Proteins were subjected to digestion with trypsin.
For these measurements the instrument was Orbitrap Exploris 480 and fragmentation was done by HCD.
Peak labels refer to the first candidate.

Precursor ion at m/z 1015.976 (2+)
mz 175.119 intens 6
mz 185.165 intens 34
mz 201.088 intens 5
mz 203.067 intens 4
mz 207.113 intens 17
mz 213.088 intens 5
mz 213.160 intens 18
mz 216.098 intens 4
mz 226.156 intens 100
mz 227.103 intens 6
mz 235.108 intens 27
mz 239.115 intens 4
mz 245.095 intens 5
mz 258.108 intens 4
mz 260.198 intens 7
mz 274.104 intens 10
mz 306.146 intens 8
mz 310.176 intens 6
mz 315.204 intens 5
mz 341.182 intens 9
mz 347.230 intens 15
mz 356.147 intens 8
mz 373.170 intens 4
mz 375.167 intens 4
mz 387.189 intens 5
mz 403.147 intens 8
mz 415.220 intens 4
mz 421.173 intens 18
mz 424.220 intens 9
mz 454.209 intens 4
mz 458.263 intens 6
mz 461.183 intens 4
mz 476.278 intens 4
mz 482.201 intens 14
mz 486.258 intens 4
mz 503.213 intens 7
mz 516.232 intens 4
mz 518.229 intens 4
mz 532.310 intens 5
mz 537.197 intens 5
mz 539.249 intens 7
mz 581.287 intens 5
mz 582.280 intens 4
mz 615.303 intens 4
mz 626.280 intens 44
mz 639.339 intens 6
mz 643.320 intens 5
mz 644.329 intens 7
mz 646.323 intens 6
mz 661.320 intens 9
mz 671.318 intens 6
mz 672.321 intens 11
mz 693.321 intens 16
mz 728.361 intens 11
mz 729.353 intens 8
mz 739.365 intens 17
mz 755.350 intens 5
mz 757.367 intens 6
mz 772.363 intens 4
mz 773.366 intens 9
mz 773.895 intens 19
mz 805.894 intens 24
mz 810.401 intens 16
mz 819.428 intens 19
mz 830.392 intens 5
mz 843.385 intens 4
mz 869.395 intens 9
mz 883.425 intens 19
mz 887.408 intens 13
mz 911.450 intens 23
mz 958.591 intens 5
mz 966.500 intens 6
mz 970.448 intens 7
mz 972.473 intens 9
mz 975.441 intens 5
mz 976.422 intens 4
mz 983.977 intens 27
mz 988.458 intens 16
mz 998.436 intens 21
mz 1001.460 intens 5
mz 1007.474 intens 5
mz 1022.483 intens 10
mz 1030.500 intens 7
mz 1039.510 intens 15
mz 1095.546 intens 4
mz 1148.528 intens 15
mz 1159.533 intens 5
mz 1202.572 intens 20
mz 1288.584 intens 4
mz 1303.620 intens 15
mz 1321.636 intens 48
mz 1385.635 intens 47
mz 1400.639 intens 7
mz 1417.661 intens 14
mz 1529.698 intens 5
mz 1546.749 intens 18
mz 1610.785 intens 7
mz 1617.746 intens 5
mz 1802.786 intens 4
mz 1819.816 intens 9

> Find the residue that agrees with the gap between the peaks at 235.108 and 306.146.
Measured gap 71.038 versus residue mass 71.037: a match to alanine (A).

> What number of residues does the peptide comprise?
It has 17 residues.

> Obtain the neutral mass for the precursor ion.
Neutral mass = 2 × (m/z − 1.00728) = 2029.937 Da.

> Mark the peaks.
207.11 a2
235.11 b2
258.11 internal-AAD
260.20 y2
306.15 b3
341.18 internal-DPK
347.23 y3
356.15 internal-PEE
421.17 b4
458.26 y4-H2O
476.28 y4
503.21 internal-PEEF
518.23 b5
639.34 y5
646.32 b6
661.32 y11-CH4SO++
693.32 y11++
728.36 internal-PKPEEF
757.37 y12++
773.90 y13-CH4SO++
805.89 y13++
819.43 y7-CH4SO
883.43 y7
966.50 y8-CH4SO
983.98 prec-CH4SO++
1001.46 b9
1030.50 y8
1095.55 y9-CH4SO
1148.53 b10
1159.53 y9
1288.58 y10
1321.64 y11-CH4SO
1385.64 y11
1610.79 y13

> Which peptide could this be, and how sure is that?
YAADPKPEEFPM(ox)YESLK
Conf.: confident

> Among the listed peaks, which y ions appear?
y2, y3, y4, y5, y7, y8, y9, y10, y11, y12 and y13.

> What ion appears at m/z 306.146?
Assignment for m/z 306.146: b3, i.e. the first 3 residues (YAA), charge 1+.